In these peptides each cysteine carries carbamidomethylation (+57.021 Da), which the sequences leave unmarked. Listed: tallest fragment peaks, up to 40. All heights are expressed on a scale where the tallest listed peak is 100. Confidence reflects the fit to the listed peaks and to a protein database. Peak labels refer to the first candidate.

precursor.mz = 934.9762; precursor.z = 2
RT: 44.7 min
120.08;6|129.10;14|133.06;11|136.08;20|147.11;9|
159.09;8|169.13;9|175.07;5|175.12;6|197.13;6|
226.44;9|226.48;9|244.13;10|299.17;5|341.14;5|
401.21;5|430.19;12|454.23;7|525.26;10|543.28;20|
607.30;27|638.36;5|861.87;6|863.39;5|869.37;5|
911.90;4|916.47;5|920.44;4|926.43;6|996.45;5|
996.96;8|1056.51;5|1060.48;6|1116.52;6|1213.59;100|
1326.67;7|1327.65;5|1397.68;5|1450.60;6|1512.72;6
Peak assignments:
120.08 imm(F)
169.13 internal PV-CO
175.12 y1
197.13 internal PV
244.13 b3
401.21 y3
454.23 b5-H2O
525.26 b6-H2O
543.28 b6
607.30 y11++
638.36 b7-H2O
863.39 y7
1116.52 y10
1213.59 y11
1326.67 y12
1512.72 y14
Call: TAAIDALPPVGDAEFPER
Posterior probability: 90%
Runners-up: none in contention
PTMs: none
Formula: C83H129N21O28
Theoretical neutral mass: 1867.9316 Da
Precursor neutral mass: 1867.938 Da
Peptide ends: one end was not made by the enzyme
Stretches of unproven order: T1-A3, D5-A6, P9-G11, D12-F15, P16-E17

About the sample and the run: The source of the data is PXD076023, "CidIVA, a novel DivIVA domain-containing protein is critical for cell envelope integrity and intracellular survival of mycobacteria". Recorded for this sample: organism: Mycobacterium smegmatis; material: cell lysate immunoprecipitate; treatment: anti-FLAG pull-down; time: 12 h growth. The peptides come from proteins digested with trypsin. Setup: orbitrap, HCD.